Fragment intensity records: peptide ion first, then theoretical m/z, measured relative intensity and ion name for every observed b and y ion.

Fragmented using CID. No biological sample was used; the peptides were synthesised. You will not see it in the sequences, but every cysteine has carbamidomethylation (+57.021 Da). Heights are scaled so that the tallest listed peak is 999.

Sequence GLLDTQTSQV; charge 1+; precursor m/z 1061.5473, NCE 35
944.47,999 "b9"
816.41,480 "b8"
729.38,380 "b7"
628.33,280 "b6"
891.44,280 "y8"
663.33,150 "y6"
562.28,110 "y5"
500.27,100 "b5"
778.36,70 "y7"
399.22,30 "b4"
434.22,30 "y4"

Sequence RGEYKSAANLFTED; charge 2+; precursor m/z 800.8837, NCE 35
734.36,999 "b13²⁺"
1090.56,759 "b10"
792.40,539 "b7"
1237.63,450 "b11"
619.32,420 "b11²⁺"
977.48,370 "b9"
863.44,360 "b8"
669.84,330 "b12²⁺"
511.20,230 "y4"
738.33,120 "y6"
624.29,110 "y5"
722.83,100 "y13²⁺"
364.14,90 "y3"
634.33,90 "b5"
721.36,90 "b6"
545.79,70 "b10²⁺"
694.32,50 "y12²⁺"
263.09,40 "y2"
489.24,40 "b9²⁺"
1338.68,40 "b12"
396.70,30 "b7²⁺"
506.24,30 "b4"
548.27,30 "y10²⁺"
809.37,30 "y7"
880.40,30 "y8"
432.22,20 "b8²⁺"

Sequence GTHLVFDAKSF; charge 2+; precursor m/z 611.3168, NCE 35
508.29,999 "b5"
532.28,884 "y9²⁺"
714.35,807 "y6"
528.78,730 "b10²⁺"
813.41,730 "y7"
567.28,692 "y5"
841.42,653 "b8"
582.81,577 "y10²⁺"
770.38,577 "b7"
969.52,500 "b9"
409.22,461 "b4"
452.25,461 "y4"
926.50,307 "y8"
296.14,269 "b3"
381.21,269 "y3"
485.26,269 "b9²⁺"
253.12,230 "y2"
655.36,230 "b6"
407.21,77 "y7²⁺"
463.75,77 "y8²⁺"
1056.55,77 "b10"